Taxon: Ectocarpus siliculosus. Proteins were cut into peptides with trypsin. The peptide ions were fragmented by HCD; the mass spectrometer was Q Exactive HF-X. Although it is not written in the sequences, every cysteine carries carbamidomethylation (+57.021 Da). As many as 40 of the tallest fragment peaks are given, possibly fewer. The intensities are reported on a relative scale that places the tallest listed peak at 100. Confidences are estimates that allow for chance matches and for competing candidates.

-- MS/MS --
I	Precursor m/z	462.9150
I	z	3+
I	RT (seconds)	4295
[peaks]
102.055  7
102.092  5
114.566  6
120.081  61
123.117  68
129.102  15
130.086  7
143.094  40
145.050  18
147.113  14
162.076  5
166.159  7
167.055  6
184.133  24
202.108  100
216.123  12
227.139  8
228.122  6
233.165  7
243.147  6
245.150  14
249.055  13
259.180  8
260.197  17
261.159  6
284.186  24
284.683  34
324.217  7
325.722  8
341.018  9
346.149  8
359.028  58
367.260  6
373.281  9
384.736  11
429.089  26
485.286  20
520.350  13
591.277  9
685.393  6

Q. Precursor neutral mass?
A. The neutral mass is 1385.723 Da, from (m/z − 1.00728) × 3.

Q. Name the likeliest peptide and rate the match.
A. KFEADEFFILK
Estimated probability: 99%
Other candidates: -

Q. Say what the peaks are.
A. 102.055 = immonium E; 120.081 = immonium F; 129.102 = y1-H2O; 130.086 = y1-NH3; 147.113 = y1; 260.197 = y2; 373.281 = y3; 520.350 = y4; 591.277 = b5

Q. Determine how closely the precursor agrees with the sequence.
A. The theoretical value, m/z 462.9150, yields a relative error of 0.0 ppm.

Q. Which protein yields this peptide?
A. ATPase V1 complex subunit H C-terminal domain-containing protein (Esi_1053_0006, D7FH73), residues 25 to 35.